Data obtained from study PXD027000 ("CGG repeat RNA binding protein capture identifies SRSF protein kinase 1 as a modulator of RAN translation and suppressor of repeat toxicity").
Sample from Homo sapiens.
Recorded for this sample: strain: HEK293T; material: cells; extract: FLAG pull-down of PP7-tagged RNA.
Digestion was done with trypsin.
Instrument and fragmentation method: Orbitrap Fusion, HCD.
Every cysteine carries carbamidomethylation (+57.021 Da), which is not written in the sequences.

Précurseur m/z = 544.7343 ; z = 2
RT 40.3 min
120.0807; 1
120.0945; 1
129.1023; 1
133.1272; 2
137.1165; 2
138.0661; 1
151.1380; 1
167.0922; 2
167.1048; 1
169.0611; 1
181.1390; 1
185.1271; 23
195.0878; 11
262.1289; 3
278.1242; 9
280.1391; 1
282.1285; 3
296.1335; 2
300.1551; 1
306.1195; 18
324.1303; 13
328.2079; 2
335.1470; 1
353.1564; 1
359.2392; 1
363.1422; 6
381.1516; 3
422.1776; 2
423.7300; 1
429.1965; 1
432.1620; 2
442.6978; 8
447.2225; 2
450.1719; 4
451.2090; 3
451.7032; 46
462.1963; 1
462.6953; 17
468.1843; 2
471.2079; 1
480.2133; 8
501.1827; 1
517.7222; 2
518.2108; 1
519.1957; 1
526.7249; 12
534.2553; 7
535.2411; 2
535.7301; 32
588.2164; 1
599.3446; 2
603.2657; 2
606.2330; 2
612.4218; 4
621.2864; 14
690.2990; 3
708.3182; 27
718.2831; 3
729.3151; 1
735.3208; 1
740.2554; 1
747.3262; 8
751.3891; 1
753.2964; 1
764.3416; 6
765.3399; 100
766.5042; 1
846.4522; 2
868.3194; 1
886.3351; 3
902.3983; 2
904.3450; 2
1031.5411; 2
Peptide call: EGHGSSSFDR(+10.01) (confidence 0.99)
Elemental formula: C37[13C]6H63N11[15N]4O18; Monoisotopic mass: 1087.4558 Da; Mass error: -1.6 ppm; Cleavages seen: 9 of 9; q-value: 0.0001; Precursor neutral mass: 1087.454 Da; Order not fixed by the main ion series: none
Peak labels:
m/z 120.0807: imm(F)
m/z 167.0922: int(GH-CO)
m/z 169.0611: b2-H2O
m/z 185.1271: y1
m/z 195.0878: int(GH)
m/z 296.1335: a3
m/z 300.1551: y2
m/z 306.1195: b3-H2O
m/z 324.1303: b3
m/z 353.1564: a4
m/z 363.1422: b4-H2O
m/z 381.1516: b4
m/z 442.6978: y8-H2O(2+)
m/z 447.2225: y3
m/z 450.1719: b5-H2O
m/z 451.7032: y8(2+)
m/z 468.1843: b5
m/z 471.2079: y9-H2O(2+)
m/z 480.2133: y9(2+)
m/z 534.2553: y4
m/z 535.7301: prec-H2O(2+)
m/z 621.2864: y5
m/z 708.3182: y6
m/z 747.3262: y7-H2O
m/z 765.3399: y7
m/z 886.3351: b9-H2O
m/z 902.3983: y8
m/z 904.3450: b9